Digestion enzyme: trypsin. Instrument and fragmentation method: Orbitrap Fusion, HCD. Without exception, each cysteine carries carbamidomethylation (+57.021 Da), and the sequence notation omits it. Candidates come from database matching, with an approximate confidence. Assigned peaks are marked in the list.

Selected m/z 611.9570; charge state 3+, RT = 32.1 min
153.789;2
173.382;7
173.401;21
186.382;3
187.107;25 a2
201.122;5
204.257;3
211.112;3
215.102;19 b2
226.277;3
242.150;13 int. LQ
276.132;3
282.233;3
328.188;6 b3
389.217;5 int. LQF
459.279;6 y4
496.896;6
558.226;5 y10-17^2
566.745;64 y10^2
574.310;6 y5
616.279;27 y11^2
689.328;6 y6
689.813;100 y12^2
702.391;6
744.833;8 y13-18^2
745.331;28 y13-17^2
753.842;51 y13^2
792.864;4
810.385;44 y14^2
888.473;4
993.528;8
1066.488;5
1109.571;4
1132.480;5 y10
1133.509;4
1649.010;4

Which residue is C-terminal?
R, that is, arginine.

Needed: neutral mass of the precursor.
Neutral mass: 1832.849 Da; formula: (m/z − 1.00728) × 3.

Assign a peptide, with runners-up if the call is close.
DVLQFVPCADDDAGRR
P(correct): 99%
Also possible: nothing close

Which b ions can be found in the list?
b2 and b3.

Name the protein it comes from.
L-glutamate gamma-semialdehyde dehydrogenase (rocA1, A0A0D8FXG3), residues 692 to 707.

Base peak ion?
m/z 689.813 represents y12^2, namely the last 12 residues (FVPCADDDAGRR), charge 2+.

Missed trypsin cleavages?
missed=1; after R15.